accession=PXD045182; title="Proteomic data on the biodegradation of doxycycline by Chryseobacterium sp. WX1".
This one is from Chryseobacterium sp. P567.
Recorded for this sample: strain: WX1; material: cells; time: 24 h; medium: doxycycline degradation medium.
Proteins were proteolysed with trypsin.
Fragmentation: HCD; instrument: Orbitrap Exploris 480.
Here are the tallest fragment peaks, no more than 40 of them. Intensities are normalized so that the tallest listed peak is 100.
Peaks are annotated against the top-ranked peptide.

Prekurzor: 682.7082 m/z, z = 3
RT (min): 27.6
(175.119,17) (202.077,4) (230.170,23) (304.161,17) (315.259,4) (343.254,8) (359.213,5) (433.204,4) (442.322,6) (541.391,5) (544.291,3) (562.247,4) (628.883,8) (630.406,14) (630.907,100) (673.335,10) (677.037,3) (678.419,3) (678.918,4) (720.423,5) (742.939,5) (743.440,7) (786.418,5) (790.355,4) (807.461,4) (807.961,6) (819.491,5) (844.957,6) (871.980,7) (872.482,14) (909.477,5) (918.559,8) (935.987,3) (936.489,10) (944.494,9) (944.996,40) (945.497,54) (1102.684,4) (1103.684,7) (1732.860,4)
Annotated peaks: 175.12 = y1, 304.16 = y2, 433.20 = y3, 562.25 = y4, 790.36 = y6, 359.21 = b1, 544.29 = b3, 673.34 = b4, 786.42 = b5, 628.88 = b7^2, 678.42 = b8^2, 742.94 = b9^2, 807.46 = b10^2, 871.98 = b11^2, 677.04 = p-17^3, 230.17 = whole tag, 678.92 = b8^2 iso1, 743.44 = b9^2 iso1, 807.96 = b10^2 iso1, 872.48 = b11^2 iso1
Best match: [TMT6plex]-ENAEILK[TMT6plex]VEEEER, 0.99
Modifications: a TMT 6/10/11-plex tag on the N-terminus and a TMT 6/10/11-plex tag on K7
Molecular formula: C82[13C]8H150N20[15N]2O31
Theoretical neutral mass: 2045.1046 Da
Share of listed intensity explained: 34%
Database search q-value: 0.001
From protein: Band 7 family protein (AOB46_13945, A0A0N0IVG0)
Residues: 259-271
Neutral mass: 2045.103 Da